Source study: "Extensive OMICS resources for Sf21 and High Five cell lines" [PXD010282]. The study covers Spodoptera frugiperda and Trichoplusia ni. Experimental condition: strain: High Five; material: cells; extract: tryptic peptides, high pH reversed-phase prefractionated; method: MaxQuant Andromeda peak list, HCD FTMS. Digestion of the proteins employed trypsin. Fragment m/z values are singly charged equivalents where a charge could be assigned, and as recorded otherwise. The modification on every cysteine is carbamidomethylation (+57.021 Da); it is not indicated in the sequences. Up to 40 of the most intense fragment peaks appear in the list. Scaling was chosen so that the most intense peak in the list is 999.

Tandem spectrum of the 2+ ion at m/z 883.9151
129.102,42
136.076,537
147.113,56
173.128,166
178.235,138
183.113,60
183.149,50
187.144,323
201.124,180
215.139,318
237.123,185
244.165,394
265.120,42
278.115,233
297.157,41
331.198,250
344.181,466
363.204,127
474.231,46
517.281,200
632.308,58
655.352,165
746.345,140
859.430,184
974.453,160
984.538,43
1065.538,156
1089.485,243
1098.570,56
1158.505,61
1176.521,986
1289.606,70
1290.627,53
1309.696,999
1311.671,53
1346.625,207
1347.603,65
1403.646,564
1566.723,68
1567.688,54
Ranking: {"VTYGGLSDDLNDWSPK": "high"}
PTMs: none
Elemental formula: C78H115N19O28
Share of listed intensity explained: 62%
Backbone bonds with an ion: 14 of 15
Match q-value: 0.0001
Precursor neutral mass: 1765.816 Da
Annotated peaks: 147.113 y_1+, 244.165 y_2+, 331.198 y_3+, 517.281 y_4+, 632.308 y_5+, 746.345 y_6+, 859.430 y_7+, 974.453 y_8+, 1089.485 y_9+, 1176.521 y_10+, 1289.606 y_11+, 1346.625 y_12+, 1403.646 y_13+, 1566.723 y_14+, 201.124 b_2+, 129.102 y_1-H2O+, 1158.505 y_10-H2O+, 183.113 b_2-H2O+, 173.128 a_2+, 237.123 int. TY-CO, 265.120 int. TY, 278.115 int. YGG, 136.076 Imm-Y